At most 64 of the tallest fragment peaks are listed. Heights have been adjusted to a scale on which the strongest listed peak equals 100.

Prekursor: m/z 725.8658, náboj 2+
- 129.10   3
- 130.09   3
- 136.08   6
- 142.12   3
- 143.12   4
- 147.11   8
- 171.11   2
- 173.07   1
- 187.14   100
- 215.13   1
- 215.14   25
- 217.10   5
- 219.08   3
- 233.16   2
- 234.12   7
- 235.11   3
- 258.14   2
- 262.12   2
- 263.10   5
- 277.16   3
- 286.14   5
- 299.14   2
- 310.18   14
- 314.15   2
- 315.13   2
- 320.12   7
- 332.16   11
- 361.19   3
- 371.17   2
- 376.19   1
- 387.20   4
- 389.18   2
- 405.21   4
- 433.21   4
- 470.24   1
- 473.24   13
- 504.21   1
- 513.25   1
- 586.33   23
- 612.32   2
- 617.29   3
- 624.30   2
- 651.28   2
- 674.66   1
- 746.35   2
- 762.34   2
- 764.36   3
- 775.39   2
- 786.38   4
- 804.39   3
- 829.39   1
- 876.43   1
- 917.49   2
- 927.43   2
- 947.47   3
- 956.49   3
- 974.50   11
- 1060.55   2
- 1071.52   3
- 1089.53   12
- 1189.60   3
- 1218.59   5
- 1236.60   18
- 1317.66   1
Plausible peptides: {"TLFDGLW[+31.9898]LYYK": 0.90}
Modified residues: dioxidation on W7
Molecular formula: C72H99N13O19
Error: -0.7 ppm
Matched intensity: 77%
Backbone bonds with an ion: 9 of 10
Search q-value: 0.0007
Stretches of unproven order: T1-L2
Peaks accounted for: y1-H2O 129.10; y1-NH3 130.09; immonium Y 136.08; GL-CO internal 143.12; y1 147.11; GL internal 171.11; a2 187.14; b2 215.14; FD-CO internal 235.11; FD internal 263.10; LY internal 277.16; DGL internal 286.14; y2 310.18; FDG internal 320.12; LW[+31.9898] internal 332.16; LFD internal 376.19; GLW[+31.9898] internal 389.18; LFDG internal 433.21; y3 473.24; DGLW[+31.9898] internal 504.21; y4 586.33; y5 804.39; y6 917.49; y7 974.50; y8-H2O 1071.52; y8 1089.53; y9-H2O 1218.59; y9 1236.60

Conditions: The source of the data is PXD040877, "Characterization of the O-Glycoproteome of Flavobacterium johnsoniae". Origin (species): Flavobacterium johnsoniae UW101. Conditions of this sample: strain: UW101; extract: SDS-PAGE gel bands, trypsin digest. Protease: trypsin. The instrument used was Orbitrap Fusion Lumos.